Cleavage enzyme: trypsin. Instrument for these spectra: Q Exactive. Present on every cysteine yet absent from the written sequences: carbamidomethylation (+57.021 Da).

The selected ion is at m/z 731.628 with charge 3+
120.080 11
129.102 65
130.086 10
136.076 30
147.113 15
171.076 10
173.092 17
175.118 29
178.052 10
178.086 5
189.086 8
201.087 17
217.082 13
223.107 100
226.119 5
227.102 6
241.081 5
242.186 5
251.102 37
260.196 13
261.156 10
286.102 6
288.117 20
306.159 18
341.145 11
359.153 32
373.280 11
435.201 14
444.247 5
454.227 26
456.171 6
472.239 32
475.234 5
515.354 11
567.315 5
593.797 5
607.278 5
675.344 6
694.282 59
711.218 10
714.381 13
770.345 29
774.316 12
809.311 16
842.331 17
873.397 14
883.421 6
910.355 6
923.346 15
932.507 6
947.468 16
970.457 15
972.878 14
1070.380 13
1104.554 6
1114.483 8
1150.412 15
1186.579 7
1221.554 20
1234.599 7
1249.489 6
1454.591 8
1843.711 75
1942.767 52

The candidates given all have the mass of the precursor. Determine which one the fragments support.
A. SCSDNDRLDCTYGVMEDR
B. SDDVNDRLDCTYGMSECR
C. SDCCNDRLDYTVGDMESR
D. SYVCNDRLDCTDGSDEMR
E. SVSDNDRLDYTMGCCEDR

Option: D; peptide: SYVCNDRLDCTDGSDEMR. Count of matched b and y ions: 2 for A, 3 for B, 2 for C, 12 for D and 1 for E.

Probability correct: 0.99
Fragment annotation: 223.107 (a2), 1843.711 (y15), 694.282 (y6), 1942.767 (y16), 251.102 (b2), 136.076 (immonium Y), 175.118 (y1), 306.159 (y2), 842.331 (y14^2), 809.311 (y7), 435.201 (y3), 1070.380 (y9), 217.082 (int TD), 189.086 (int TD-CO), 1454.591 (y12), 910.355 (y8)